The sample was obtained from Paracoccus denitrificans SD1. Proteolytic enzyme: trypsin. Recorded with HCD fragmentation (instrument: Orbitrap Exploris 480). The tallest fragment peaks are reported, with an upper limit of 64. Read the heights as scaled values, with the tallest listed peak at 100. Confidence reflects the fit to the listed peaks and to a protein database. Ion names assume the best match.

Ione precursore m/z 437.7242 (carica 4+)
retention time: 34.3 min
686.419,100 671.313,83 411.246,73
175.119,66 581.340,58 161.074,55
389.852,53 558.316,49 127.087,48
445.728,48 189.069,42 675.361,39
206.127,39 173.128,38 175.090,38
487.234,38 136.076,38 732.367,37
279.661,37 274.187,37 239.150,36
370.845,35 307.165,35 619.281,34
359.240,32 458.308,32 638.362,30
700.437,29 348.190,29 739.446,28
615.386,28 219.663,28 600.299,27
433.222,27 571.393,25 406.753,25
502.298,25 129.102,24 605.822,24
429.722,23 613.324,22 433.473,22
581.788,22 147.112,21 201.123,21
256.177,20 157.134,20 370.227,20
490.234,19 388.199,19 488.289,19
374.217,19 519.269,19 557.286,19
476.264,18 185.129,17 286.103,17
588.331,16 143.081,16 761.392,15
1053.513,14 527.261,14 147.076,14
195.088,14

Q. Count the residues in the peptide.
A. Length: 14 residues.

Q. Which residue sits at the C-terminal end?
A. Arginine (R).

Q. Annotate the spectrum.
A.
* 136.076 = imm. Y
* 175.119 = y1
* 206.127 = y3^2
* 239.150 = b2-NH3
* 256.177 = b2
* 274.187 = y2
* 279.661 = y4^2
* 348.190 = y5^2
* 370.845 = y8^3
* 389.852 = y9^3
* 411.246 = y3
* 429.722 = y6^2
* 433.222 = precursor-H2O^4
* 433.473 = precursor-H2O^4+i
* 445.728 = b8^2
* 487.234 = y7^2
* 527.261 = b9^2
* 558.316 = y4
* 581.340 = b5
* 638.362 = b6
* 1053.513 = b9

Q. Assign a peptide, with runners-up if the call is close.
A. VRPLN(deam)GHDYHFHVR
Posterior probability: 98%

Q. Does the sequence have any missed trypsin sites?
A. No missed cleavages.

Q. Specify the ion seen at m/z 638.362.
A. You are looking at b6 at m/z 638.362, which corresponds to the first 6 residues (VRPLNG), charge 1+.

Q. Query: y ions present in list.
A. y1, y2, y3, y4, y5, y6, y7, y8 and y9.